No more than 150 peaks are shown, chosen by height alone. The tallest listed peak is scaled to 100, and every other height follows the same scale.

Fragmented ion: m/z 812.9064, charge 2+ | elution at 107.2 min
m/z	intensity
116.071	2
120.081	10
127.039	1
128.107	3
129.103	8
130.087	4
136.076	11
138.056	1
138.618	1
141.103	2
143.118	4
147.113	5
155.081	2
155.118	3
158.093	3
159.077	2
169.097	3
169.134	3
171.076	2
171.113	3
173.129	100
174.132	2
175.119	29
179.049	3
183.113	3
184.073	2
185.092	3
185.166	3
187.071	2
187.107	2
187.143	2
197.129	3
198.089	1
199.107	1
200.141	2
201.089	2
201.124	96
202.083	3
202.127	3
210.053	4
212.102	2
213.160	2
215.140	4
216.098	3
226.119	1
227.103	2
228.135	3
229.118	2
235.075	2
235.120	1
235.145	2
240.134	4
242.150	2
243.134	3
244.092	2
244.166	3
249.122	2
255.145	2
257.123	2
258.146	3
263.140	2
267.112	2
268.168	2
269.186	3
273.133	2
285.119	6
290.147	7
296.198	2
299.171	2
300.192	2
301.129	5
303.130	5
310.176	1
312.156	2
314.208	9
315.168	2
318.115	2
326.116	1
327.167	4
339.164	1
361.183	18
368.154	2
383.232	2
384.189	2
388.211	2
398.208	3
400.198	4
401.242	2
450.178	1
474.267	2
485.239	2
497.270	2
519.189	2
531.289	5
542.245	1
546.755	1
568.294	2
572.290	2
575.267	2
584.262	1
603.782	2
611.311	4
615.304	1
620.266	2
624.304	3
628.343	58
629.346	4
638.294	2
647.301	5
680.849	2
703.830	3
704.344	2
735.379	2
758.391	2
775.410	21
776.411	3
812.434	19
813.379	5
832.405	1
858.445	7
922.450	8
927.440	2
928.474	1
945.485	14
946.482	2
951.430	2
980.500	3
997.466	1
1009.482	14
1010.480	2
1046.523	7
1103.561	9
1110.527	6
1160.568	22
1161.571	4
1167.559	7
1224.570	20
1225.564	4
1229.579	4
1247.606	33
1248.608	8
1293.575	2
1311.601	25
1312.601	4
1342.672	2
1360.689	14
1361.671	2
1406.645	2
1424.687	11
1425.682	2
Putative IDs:
  TVLSGGTSM(ox)FPGIADR (very high, 99%)
Mods: oxidation on M9; Theoretical neutral mass: 1623.7927 Da; Error: +3.4 ppm; Bond coverage: 14 of 15; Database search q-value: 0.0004; Organism: Caenorhabditis elegans; Specificity: one end was not made by the enzyme; Stretches of unproven order: T1-V2
Marked peaks: 120.08: imm. F | 143.12: internal GI-CO | 155.08: internal PG | 158.09: y1-NH3 | 159.08: internal GT | 171.11: internal GI | 173.13: a2 | 174.13: a2 isotope | 175.12: y1 | 183.11: b2-H2O | 184.07: internal SGG-H2O | 185.17: internal VL-CO | 187.07: internal AD | 198.09: internal GGT-H2O | 201.12: b2 | 202.08: internal SGG | 202.13: b2 isotope | 213.16: internal VL | 216.10: internal GGT | 235.08: internal SM(ox) | 240.13: internal LSG-H2O | 242.15: internal GIA | 258.15: internal LSG | 268.17: internal PGI | 290.15: y2 | 296.20: b3-H2O | 300.19: internal VLS | 303.13: internal SGGT | 314.21: b3 | 315.17: internal LSGG | 361.18: y3 | 383.23: b4-H2O | 401.24: b4 | 474.27: y4 | 497.27: b6-H2O | 531.29: y5 | 575.27: y11-H2O^2+ | 603.78: y12-H2O^2+ | 611.31: y6-NH3 | 628.34: y6 | 629.35: y6 isotope | 647.30: y13-H2O^2+ | 758.39: y7-NH3 | 775.41: y7 | 776.41: y7 isotope | 858.45: y8-CH4SO | 922.45: y8 | 945.49: y9-CH4SO | 946.48: y9-CH4SO isotope | 997.47: b10 | 1009.48: y9 | 1010.48: y9 isotope | 1046.52: y10-CH4SO | 1110.53: y10 | 1160.57: y12-CH4SO | 1161.57: y12-CH4SO isotope | 1167.56: y11 | 1224.57: y12 | 1225.56: y12 isotope | 1247.61: y13-CH4SO | 1248.61: y13-CH4SO isotope | 1311.60: y13 | 1312.60: y13 isotope | 1360.69: y14-CH4SO | 1424.69: y14 | 1425.68: y14 isotope

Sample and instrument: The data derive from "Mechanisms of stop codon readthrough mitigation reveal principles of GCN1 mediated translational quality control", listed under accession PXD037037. Species listed for the study: Caenorhabditis elegans and Homo sapiens. Peptides were generated by digestion with trypsin. MS2 spectra: HCD, acquired on Q Exactive HF.